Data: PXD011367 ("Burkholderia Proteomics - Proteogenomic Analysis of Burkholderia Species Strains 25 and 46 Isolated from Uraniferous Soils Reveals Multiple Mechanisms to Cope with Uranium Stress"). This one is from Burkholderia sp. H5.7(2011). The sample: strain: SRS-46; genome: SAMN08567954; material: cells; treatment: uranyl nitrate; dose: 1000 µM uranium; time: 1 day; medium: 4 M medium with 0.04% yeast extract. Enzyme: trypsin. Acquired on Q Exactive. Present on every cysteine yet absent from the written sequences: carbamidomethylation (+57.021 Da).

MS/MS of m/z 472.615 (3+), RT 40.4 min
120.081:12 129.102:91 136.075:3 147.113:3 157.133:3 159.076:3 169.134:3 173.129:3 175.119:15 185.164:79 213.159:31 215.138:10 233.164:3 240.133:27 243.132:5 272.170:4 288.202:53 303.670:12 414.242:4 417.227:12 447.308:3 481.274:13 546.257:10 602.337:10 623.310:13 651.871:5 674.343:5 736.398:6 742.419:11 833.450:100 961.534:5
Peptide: IVLEKPLGYDLR - 99%
Modified residues: none; Elemental formula: C66H110N16O18; Bonds covered: 8 of 11
Assignments:
- immonium Y, 136.08
- y1, 175.12
- a2, 185.16
- b2, 213.16
- internal-LE-CO, 215.14
- internal-LE, 243.13
- y2, 288.20
- y7++, 417.23
- y8++, 481.27
- internal-PLGYD, 546.26
- y10++, 602.34
- y5, 623.31
- y11++, 651.87
- y6, 736.40
- y7, 833.45
- y8, 961.53